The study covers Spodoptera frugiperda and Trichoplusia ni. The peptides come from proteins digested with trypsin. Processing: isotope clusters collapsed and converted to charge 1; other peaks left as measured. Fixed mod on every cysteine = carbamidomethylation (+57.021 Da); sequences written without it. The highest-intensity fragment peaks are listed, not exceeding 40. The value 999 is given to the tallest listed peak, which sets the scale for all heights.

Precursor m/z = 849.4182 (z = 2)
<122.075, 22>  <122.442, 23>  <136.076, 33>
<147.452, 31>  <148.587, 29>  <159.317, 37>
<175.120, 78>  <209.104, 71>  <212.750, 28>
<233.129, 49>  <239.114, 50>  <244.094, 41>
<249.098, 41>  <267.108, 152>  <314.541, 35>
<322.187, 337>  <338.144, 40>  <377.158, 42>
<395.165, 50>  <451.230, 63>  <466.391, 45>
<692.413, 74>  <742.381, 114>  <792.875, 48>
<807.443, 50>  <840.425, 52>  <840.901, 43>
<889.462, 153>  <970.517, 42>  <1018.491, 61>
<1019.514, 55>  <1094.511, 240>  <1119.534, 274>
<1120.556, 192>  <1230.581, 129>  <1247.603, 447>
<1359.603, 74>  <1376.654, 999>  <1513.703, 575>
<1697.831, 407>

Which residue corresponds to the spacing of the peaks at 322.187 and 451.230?
The gap amounts to 129.043; the matching residue is glutamate (E) at residue mass 129.043.

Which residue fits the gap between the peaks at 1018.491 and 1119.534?
The spacing comes out at 101.043. That corresponds to threonine (T), residue mass 101.048.

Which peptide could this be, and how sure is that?
1) IAHEQTEFGYFLSR	0.99

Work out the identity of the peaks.
y11 1376.65, y12 1513.70, y10 1247.60, precursor 1697.83, b3 322.19, y9 1119.53, y7 889.46, int HE 267.11, y10-NH3 1230.58, y6 742.38, y1 175.12, y11-NH3 1359.60, int AH 209.10, b4 451.23, y8 1018.49, precursor-H2O^2+ 840.43, int HE-CO 239.11, int HEQ 395.17, y13^2+ 792.88, precursor-NH3^2+ 840.90, int HEQ-H2O 377.16, int HE-H2O 249.10, int AHE 338.14, Imm-Y 136.08

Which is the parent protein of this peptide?
Phosphatidylinositol-3-phosphatase SAC1 (LOC113494355, A0A7E5VJJ6, Trichoplusia ni), residues 361 to 374.